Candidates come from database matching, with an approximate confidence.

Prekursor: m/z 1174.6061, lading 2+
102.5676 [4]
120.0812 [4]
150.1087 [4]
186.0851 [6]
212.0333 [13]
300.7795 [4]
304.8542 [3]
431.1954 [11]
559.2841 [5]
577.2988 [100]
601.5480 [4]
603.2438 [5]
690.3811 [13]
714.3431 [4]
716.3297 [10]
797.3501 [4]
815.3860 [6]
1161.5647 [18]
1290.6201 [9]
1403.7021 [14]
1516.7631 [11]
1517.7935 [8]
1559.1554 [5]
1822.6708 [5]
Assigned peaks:
y5: 577.2988
y6 +L: 690.3811
y11: 1161.5647
y12 +E: 1290.6201
y13 +L: 1403.7021
y14 +I: 1516.7631
b2 +AN: 186.0851
y5-H2O: 559.2841
b6-NH3: 603.2438
b7-NH3: 716.3297
b8-NH3: 815.3860
imm F: 120.0812
Sequences that fit:
  ANFGTELVILEGGDEILPGFEK | 0.90
Modifications: none
Molecular formula: C107H166N24O35
Precursor mass error: +1.2 ppm
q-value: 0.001
Precursor neutral mass: 2347.198 Da

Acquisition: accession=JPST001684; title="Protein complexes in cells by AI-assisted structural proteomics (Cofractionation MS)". Origin (species): Bacillus subtilis subsp. subtilis str. 168. Enzyme: trypsin. What were the spectra measured on? Q Exactive.